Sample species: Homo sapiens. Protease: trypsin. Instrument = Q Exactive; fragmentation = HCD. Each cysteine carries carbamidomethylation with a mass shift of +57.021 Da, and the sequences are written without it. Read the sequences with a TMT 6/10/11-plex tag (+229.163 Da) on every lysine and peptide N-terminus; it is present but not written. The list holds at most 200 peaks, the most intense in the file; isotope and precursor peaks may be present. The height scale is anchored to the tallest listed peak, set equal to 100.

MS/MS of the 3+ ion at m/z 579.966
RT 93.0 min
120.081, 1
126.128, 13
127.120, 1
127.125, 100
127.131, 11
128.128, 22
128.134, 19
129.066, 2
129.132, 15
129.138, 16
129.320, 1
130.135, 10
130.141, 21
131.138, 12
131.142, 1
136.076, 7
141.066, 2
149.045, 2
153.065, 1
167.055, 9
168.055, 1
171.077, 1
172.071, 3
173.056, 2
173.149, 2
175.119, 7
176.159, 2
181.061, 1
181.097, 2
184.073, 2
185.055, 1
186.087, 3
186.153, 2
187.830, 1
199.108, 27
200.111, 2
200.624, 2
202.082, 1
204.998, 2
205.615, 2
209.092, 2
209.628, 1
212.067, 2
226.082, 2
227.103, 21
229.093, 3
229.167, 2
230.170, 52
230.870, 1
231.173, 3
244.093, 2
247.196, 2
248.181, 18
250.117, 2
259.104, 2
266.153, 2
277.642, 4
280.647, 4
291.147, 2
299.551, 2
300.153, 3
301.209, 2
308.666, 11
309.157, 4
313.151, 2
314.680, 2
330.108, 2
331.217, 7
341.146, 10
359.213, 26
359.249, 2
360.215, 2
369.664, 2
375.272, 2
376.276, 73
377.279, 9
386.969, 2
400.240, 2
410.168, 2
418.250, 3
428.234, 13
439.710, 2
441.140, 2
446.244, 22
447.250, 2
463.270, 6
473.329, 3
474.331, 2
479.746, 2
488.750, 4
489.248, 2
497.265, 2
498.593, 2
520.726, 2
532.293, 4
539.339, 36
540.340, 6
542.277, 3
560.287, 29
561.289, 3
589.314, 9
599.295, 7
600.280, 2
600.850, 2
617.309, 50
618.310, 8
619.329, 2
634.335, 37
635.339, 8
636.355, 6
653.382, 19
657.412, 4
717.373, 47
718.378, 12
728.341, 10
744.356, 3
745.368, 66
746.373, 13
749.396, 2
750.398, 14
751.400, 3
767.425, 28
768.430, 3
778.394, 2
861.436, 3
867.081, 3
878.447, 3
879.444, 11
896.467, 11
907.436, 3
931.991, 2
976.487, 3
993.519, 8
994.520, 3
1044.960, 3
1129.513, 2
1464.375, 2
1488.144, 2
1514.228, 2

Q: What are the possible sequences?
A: ESNGQPENNYK, 99%

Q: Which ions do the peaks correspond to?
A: 126.128 (reporter), 127.120 (reporter), 127.125 (reporter), 127.131 (reporter), 128.128 (reporter), 128.134 (reporter), 129.132 (reporter), 129.138 (reporter), 130.135 (reporter), 130.141 (reporter), 131.138 (reporter), 131.142 (reporter), 136.076 (imm(Y)), 172.071 (internal NG), 184.073 (internal SN-H2O), 186.087 (internal GQ), 199.108 (internal PE-CO), 200.111 (internal PE-CO+i), 202.082 (internal SN), 209.092 (internal PE-H2O), 226.082 (internal EN-H2O), 227.103 (internal PE), 229.093 (internal NN), 230.170 (cleaved tag), 231.173 (cleaved tag+i), 244.093 (internal EN), 259.104 (internal SNG), 331.217 (a(1)), 341.146 (internal PEN), 359.213 (b(1)), 359.249 (y(1)-NH3), 360.215 (b(1)+i), 376.276 (y(1)), 377.279 (y(1)+i), 418.250 (a(2)), 428.234 (b(2)-H2O), 446.244 (b(2)), 447.250 (b(2)+i), 488.750 (y(6)-NH3²⁺), 489.248 (y(6)-NH3²⁺+i), 497.265 (y(6)²⁺), 532.293 (a(3)), 539.339 (y(2)), 540.340 (y(2)+i), 542.277 (b(3)-H2O), 560.287 (b(3)), 561.289 (b(3)+i), 589.314 (a(4)), 599.295 (b(4)-H2O), 600.280 (b(4)-NH3), 617.309 (b(4)), 618.310 (b(4)+i), 636.355 (y(3)-NH3), 653.382 (y(3)), 717.373 (a(5)), 718.378 (a(5)+i), 728.341 (b(5)-NH3), 745.368 (b(5)), 746.373 (b(5)+i), 750.398 (y(4)-NH3), 751.400 (y(4)-NH3+i), 767.425 (y(4)), 768.430 (y(4)+i), 879.444 (y(5)-NH3), 896.467 (y(5)), 976.487 (y(6)-NH3), 993.519 (y(6)), 994.520 (y(6)+i)